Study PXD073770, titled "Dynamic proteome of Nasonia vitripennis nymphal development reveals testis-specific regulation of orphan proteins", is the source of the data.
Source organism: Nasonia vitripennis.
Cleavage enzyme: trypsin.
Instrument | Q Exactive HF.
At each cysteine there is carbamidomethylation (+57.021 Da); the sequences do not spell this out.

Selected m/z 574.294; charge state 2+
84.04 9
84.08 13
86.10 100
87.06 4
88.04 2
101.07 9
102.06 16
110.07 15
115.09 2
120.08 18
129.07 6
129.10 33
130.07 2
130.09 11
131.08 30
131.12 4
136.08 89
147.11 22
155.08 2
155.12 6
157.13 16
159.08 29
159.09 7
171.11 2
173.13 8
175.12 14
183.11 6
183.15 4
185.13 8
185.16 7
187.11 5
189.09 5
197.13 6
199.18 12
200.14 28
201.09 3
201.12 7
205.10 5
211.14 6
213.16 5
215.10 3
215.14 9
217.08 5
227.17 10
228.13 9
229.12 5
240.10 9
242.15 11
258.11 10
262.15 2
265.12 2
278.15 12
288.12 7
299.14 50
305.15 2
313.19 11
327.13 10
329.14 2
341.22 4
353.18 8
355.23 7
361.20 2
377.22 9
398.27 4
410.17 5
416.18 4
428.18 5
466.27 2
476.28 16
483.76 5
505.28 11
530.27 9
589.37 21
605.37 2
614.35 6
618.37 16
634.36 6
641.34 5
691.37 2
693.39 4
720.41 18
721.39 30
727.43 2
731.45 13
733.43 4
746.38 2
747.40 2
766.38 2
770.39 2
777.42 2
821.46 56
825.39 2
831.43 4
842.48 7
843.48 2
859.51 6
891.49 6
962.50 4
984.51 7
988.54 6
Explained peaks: y1 +R (175.12); y2 +S (262.15); y4 +TL (476.28); y5 +I (589.37); y6 +M (720.41); y7 +T (821.46); y8 +Y (984.51); b2 +YY (327.13); b3 +T (428.18); y8-18^2 (483.76); b3-18 (410.17); a2 (299.14); imm(L/I) (86.10); imm(Y) (136.08)
Putative peptide: YYTMITLSR
Reliability: very strong
Competing matches: none
Chemical formula: C52H82N12O15S; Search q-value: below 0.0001; Protein match: PCI domain-containing protein (100115111, A0A7M7G9N7); Measured neutral mass: 1146.573 Da; Residues whose order the peaks leave open: T6-L7